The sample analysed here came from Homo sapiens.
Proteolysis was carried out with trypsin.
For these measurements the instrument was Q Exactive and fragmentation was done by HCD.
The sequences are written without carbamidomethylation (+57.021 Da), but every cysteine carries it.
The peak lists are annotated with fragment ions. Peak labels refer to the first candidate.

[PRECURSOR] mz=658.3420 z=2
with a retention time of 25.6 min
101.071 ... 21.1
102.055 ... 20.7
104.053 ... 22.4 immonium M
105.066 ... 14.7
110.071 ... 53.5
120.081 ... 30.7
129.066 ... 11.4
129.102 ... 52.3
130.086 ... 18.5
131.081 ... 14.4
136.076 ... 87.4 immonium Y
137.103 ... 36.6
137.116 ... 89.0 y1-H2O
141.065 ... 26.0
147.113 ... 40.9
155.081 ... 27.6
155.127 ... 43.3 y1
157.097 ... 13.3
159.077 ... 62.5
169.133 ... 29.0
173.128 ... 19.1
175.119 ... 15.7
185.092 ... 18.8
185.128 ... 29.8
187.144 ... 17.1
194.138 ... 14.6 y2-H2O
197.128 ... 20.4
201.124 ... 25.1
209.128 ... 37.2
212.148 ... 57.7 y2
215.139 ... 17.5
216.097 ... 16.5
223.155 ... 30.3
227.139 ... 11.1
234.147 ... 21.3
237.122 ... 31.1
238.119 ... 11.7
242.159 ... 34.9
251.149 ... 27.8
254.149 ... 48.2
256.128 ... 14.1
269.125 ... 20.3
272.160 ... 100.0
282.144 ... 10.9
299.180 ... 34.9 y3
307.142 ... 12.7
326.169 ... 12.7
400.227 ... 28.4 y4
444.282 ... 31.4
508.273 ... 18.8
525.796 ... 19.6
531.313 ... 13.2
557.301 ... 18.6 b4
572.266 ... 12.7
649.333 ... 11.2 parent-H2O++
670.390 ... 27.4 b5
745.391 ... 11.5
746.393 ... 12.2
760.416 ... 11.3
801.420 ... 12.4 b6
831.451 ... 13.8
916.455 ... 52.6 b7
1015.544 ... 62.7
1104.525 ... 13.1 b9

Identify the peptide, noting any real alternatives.
1. R(+10)NIYLMDTSGK(+8) (99%)